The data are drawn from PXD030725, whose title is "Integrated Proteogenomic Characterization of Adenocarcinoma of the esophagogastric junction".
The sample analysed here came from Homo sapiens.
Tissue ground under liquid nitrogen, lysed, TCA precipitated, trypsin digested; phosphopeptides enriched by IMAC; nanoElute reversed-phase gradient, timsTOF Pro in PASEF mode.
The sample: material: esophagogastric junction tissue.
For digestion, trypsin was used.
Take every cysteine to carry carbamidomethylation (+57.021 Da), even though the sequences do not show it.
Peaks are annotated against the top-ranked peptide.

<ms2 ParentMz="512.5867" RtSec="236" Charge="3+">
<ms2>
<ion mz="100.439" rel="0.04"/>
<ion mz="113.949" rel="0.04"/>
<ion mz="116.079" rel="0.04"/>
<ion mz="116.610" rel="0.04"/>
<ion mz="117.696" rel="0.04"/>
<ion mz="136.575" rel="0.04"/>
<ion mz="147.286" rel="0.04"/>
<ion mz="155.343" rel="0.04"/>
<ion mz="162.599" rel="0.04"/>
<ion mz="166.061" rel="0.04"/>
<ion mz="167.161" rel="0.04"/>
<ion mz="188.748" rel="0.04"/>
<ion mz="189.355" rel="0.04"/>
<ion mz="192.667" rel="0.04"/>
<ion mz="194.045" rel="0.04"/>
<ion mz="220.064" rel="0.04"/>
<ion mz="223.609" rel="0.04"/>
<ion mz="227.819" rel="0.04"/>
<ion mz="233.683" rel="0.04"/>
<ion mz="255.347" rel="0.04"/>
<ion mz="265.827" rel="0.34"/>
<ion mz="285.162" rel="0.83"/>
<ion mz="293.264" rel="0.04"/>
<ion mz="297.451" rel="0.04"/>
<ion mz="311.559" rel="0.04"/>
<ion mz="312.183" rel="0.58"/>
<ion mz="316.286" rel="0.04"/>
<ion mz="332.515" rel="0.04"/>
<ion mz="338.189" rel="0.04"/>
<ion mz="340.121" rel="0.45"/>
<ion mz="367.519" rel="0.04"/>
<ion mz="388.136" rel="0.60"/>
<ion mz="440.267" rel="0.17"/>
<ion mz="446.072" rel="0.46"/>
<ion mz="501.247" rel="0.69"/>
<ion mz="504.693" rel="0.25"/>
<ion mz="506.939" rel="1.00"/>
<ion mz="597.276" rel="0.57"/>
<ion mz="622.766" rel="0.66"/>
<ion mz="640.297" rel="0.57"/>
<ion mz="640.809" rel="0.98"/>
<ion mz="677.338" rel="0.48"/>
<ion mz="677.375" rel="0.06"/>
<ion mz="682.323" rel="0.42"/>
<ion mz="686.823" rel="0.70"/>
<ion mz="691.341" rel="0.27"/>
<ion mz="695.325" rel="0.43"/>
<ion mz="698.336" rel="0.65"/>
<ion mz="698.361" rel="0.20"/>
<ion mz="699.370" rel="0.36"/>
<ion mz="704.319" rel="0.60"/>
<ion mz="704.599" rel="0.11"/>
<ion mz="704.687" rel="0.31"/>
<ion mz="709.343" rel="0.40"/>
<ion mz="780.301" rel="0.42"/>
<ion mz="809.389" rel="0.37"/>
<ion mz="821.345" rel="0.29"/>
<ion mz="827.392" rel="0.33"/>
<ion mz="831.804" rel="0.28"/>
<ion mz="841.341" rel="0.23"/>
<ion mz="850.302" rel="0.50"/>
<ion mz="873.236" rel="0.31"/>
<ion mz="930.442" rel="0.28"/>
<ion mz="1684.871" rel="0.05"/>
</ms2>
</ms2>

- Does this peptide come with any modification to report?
  No modifications to list.

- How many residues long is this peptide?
  Length: 12 residues.

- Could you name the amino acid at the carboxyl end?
  It is lysine (K).

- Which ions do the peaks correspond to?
  285.16 y4^2, 340.12 int. HSD, 440.27 y3, 640.30 y10^2, 686.82 b11-NH3^2, 691.34 b6-H2O, 695.33 b11^2, 698.36 y5, 704.32 y11^2, 709.34 b6, 809.39 y6-H2O, 827.39 y6

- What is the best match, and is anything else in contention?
  KQHSDLEEEHRK, probability 98%